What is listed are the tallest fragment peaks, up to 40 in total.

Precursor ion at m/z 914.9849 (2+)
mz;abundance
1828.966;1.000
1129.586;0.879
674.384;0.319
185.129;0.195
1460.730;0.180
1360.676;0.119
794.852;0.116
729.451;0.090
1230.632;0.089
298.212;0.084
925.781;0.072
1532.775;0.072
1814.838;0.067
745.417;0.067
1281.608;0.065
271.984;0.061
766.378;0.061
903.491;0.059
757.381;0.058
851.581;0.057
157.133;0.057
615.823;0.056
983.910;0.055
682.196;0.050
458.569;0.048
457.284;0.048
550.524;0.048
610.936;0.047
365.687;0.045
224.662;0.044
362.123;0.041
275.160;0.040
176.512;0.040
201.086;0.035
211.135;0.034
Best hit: ALLATETPEASAPGTSGKK - highly likely, 90%
PTMs: none
Calculated monoisotopic mass: 1827.9578 Da
Precursor mass error: -1.4 ppm
Bond coverage: 8 of 18
Protein: Ribosomal L1 domain-containing protein 1 (Rsl1d1, Q8BVY0)
Residues the ladder does not order: A1-L2, T5-E6, P8-E9, A10-S11, P13-K19
Annotation: 157.133 (a2), 185.129 (b2), 201.086 (internal EA), 298.212 (b3), 615.823 (y13 2+), 674.384 (y7), 745.417 (y8), 757.381 (y16-H2O 2+), 766.378 (y16 2+), 903.491 (y10), 1129.586 (y12), 1230.632 (y13), 1460.730 (y15), 1828.966 (parent)

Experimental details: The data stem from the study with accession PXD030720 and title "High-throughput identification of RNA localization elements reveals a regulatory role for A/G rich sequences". The biological material was derived from Mus musculus. Sample conditions: material: RNA pull-down eluate from differentiated neuronal cell lysate; extract: desthiobiotinylated RNA affinity purification. Protein digestion was performed with trypsin. Recorded on Q Exactive HF. Where isotope peaks gave a fragment's charge, it was converted to its singly charged m/z.